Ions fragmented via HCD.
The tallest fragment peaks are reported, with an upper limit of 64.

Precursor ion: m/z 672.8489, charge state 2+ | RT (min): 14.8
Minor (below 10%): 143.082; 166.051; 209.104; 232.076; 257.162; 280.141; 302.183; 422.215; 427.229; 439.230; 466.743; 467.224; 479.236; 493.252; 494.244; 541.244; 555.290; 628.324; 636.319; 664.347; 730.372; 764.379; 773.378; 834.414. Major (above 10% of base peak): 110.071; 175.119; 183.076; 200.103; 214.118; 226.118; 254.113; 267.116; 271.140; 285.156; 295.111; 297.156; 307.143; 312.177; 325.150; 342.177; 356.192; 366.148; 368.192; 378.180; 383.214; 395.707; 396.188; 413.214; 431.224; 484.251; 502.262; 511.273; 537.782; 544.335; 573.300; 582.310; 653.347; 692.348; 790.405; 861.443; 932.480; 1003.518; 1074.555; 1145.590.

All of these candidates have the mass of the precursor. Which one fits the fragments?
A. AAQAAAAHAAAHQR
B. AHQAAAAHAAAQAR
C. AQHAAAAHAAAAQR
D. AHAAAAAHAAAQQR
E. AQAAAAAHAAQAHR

E; AQAAAAAHAAQAHR.

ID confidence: 0.99
Assigned peaks:
175.119: y1
312.177: y2
383.214: y3
511.273: y4
582.310: y5
653.347: y6
790.405: y7
395.707: y7(2+)
861.443: y8
431.224: y8(2+)
932.480: y9
466.743: y9(2+)
1003.518: y10
502.262: y10(2+)
1074.555: y11
537.782: y11(2+)
1145.590: y12
573.300: y12(2+)
200.103: b2
271.140: b3
342.177: b4
413.214: b5
484.251: b6
555.290: b7
692.348: b8
834.414: b10
494.244: y4-NH3
636.319: y6-NH3
773.378: y7-NH3
183.076: b2-NH3
254.113: b3-NH3
325.150: b4-NH3
396.188: b5-NH3
467.224: b6-NH3
143.082: AA internal
209.104: AH internal
214.118: AAA internal
280.141: AAH internal
285.156: AAAA internal
110.071: immonium H